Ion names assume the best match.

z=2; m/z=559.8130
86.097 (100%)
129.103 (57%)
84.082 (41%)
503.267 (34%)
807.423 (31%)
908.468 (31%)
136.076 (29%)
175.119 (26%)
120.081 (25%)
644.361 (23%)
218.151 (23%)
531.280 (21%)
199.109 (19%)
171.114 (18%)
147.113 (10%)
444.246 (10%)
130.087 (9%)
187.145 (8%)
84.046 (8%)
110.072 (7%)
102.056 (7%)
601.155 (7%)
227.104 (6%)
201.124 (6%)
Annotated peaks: 84.05 immonium E-H2O, 84.08 immonium K-NH3, 86.10 immonium L/I, 102.06 immonium E, 129.10 y1-H2O, 130.09 y1-NH3, 136.08 immonium Y, 147.11 y1, 171.11 internal-PT-CO, 199.11 internal-PT, 201.12 y2-NH3, 218.15 y2, 227.10 internal-PE, 444.25 y4, 503.27 y9²⁺, 531.28 y5, 644.36 y6, 807.42 y7, 908.47 y8
Peptide matches:
#1 IPTYISPEAK, probability 0.99
PTMs: none; Backbone bonds with an ion: 8 of 9; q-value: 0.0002; Protein match: Protein kinase 2 (pkgB, P28178); Organism: Dictyostelium discoideum; Neutral mass: 1117.611 Da

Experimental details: Origin (species): Dictyostelium discoideum. Digestion of the proteins employed trypsin. Instrument used: Q Exactive. Fragmentation used: HCD.